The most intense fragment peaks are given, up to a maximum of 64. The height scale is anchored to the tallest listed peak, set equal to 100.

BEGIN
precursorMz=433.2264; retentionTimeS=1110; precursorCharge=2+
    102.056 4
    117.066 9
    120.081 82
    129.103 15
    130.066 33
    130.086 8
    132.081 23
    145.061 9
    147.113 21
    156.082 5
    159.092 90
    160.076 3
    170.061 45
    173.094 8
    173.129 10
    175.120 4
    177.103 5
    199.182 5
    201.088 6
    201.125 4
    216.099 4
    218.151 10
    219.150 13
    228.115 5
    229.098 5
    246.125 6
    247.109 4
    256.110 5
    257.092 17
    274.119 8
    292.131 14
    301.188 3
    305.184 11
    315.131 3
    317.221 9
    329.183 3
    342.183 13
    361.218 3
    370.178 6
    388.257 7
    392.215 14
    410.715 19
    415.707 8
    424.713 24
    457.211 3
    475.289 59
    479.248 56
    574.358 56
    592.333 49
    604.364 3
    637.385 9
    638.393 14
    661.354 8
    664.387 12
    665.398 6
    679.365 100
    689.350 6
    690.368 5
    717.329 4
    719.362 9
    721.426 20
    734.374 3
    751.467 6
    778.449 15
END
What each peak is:
y1 147.113
y2 218.151
y3 305.184
y4 392.215
y5 479.248
y6 592.333
y7 679.365
b2 274.119
y1-H2O 129.103
y1-NH3 130.086
y2-NH3 201.125
y7-H2O 661.354
b2-H2O 256.110
a2 246.125
precursor-NH3 2+ 424.713
immonium W 159.092
Suggested sequence: WSLSSSAK
ID confidence: 99%
Modifications: none | Formula: C38H60N10O13 | Protein's organism: Nitratidesulfovibrio vulgaris
Likely also present: SGFVSAGLK [z=2] - b2 145.061, b3 292.131, y3 317.221, y4 388.257, y5 475.289, y6 574.358, y7 721.426, y8 778.449

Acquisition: Species in the dataset: Nitratidesulfovibrio vulgaris str. Hildenborough and Methanococcus maripaludis S2. Conditions of this sample: material: whole cells; medium: CCMA medium, anaerobic, 37 °C; time: stationary phase. Digestion enzyme: trypsin. The mass spectrometer used was Orbitrap Exploris 480, with HCD as the fragmentation method.